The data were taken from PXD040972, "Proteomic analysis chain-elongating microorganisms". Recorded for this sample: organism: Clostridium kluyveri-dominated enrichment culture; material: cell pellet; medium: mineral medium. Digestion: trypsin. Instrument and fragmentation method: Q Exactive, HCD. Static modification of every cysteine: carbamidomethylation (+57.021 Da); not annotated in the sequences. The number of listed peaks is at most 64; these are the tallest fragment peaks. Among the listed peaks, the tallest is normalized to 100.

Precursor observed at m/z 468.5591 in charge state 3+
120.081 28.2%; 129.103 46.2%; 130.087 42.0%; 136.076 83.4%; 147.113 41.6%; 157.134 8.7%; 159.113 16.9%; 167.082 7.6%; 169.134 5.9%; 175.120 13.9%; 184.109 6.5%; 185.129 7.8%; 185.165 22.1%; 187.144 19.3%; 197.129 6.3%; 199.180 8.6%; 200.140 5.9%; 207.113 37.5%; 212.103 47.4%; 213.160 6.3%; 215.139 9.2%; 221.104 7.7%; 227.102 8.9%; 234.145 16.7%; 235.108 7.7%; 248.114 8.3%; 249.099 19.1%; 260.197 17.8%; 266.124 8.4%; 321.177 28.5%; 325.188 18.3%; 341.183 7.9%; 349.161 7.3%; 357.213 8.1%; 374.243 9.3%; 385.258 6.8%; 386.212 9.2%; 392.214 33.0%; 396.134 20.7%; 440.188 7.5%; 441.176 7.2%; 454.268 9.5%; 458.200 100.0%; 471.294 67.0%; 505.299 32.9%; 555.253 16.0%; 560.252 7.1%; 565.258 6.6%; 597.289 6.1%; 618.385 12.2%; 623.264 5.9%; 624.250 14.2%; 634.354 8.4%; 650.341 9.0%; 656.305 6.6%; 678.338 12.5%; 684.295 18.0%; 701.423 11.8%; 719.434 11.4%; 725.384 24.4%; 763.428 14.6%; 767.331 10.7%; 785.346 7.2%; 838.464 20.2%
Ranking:
1) QHM[Oxidation]LDEYPNLK | 0.99
Share of listed intensity explained: 37%; Order not shown by the fragments: Q1-H2, M3-E6
Explained peaks: immonium Y 136.076, y4 471.294, y1-H2O 129.103, y1-NH3 130.087, y1 147.113, b3-NH3 396.134, b2-NH3 249.099, internal PNL 325.188, y2 260.197, b5-NH3 624.250, y4-NH3 454.268, y3 374.243, y5 634.354, b2 266.124, b2-H2O 248.114, y3-NH3 357.213, b3-CH4SO 349.161, b5-H2O 623.264